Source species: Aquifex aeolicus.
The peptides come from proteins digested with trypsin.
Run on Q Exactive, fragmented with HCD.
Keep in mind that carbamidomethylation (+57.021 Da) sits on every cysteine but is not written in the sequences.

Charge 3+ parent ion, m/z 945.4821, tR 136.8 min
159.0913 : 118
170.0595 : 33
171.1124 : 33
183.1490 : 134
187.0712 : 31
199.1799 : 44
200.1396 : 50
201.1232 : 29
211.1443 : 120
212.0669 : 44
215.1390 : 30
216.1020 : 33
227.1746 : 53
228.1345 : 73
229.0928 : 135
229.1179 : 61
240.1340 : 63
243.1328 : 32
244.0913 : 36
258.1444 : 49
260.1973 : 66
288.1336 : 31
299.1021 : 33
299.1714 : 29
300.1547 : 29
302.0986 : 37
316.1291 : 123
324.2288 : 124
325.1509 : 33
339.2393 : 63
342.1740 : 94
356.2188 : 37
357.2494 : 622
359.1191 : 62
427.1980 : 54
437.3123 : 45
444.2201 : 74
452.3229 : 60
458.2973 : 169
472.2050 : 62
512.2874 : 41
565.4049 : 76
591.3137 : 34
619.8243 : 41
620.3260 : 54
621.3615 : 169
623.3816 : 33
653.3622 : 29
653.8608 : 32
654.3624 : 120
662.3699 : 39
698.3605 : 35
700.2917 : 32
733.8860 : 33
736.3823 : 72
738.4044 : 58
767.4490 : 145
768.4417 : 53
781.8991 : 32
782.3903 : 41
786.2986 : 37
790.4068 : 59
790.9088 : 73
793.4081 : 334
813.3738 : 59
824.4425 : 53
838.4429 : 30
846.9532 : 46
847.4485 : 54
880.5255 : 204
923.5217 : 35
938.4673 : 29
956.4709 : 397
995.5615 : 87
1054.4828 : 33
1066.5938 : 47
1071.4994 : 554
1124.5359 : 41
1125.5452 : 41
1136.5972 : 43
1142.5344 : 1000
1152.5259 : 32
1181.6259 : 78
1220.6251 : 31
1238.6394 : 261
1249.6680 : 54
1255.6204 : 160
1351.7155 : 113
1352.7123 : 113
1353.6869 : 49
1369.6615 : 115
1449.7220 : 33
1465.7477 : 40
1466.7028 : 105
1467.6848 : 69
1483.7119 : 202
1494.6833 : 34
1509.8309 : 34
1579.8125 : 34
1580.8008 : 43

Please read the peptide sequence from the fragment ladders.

The neutral mass is 2833.424 Da for the 3+ precursor at m/z 945.4821.

y series (read from the C-terminus; start 19.018, water plus a proton):
y2 260.1973: +241.1795 = possibly K + L/I (order not shown)
y3 357.2494: +97.0521 = P
y4 458.2973: +101.0479 = T
y5 621.3615: +163.0642 = Y
y6 736.3823: +115.0208 = D
y7 793.4081: +57.0258 = G
y8 956.4709: +163.0628 = Y
y9 1071.4994: +115.0285 = D
y10 1142.5344: +71.0350 = A
y11 1255.6204: +113.0860 = L/I
y12 1369.6615: +114.0411 = N
y13 1483.7119: +114.0504 = N
What is left from the last y ion to MH+: 1350.72 = an unassigned stretch

b series, N-terminal residue first, counted from a proton (1.007):
b2 316.1291: +315.1218 = possibly E + W (order not shown)
b3 444.2201: +128.0910 = K
b5 654.3624: +210.1423 = possibly L/I + P (order not shown)
b6 767.4490: +113.0866 = L/I
b7 880.5255: +113.0765 = L/I
b8 995.5615: +115.0360 = D
b9 1066.5938: +71.0323 = A
b10 1181.6259: +115.0321 = D
b11 1238.6394: +57.0135 = G
b12 1351.7155: +113.0761 = L/I
b14 1579.8125: +228.0970 = possibly D + L/I, or E + V, or M + P, or N + N (order not shown)

These singly charged ions give only part of the sequence: {315.1218}K{210.1423}LLDADGLNNLADYGDYTP{241.1795}. L is written for L/I.

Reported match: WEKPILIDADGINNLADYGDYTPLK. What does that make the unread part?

315.1218 = WE (calculated 315.122)
210.1423 = PI (calculated 210.137)
241.1795 = LK (calculated 241.179)
Total: 2833.417 Da calculated, 2833.424 Da from the precursor.

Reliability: 0.99
Peak annotations:
imm W: 159.0913
internal GI: 171.1124
internal PI-CO: 183.1490
internal DA: 187.0712
internal IL-CO: 199.1799
internal IN-CO: 200.1396
internal ID-CO: 201.1232
internal PI: 211.1443
internal IL: 227.1746
internal IN: 228.1345
internal NN: 229.0928
internal ID: 229.1179
internal EK-H2O: 240.1340
internal ADG: 244.0913
internal EK: 258.1444
y2: 260.1973
a2: 288.1336
internal NLA: 299.1714
internal IDA: 300.1547
internal DAD: 302.0986
b2: 316.1291
internal PIL: 324.2288
y3-H2O: 339.2393
y3: 357.2494
internal DADG: 359.1191
b3-NH3: 427.1980
internal PILI: 437.3123
b3: 444.2201
internal KPIL: 452.3229
y4: 458.2973
b10 2+: 591.3137
b11 2+: 619.8243
b11 2+ isotope: 620.3260
y5: 621.3615
b5: 654.3624
y6: 736.3823
b6: 767.4490
b14-NH3 2+: 781.8991
b14 2+: 790.4068
b14 2+ isotope: 790.9088
y7: 793.4081
b15-NH3 2+: 838.4429
b15 2+: 846.9532
b15 2+ isotope: 847.4485
b7: 880.5255
y8-H2O: 938.4673
y8: 956.4709
b8: 995.5615
y9-NH3: 1054.4828
b9: 1066.5938
y9: 1071.4994
y10-H2O: 1124.5359
y10-H2O isotope: 1125.5452
y10: 1142.5344
b10: 1181.6259
b11-H2O: 1220.6251
b11: 1238.6394
y11: 1255.6204
b12: 1351.7155
b12 isotope: 1352.7123
y12: 1369.6615
y13: 1483.7119
b14: 1579.8125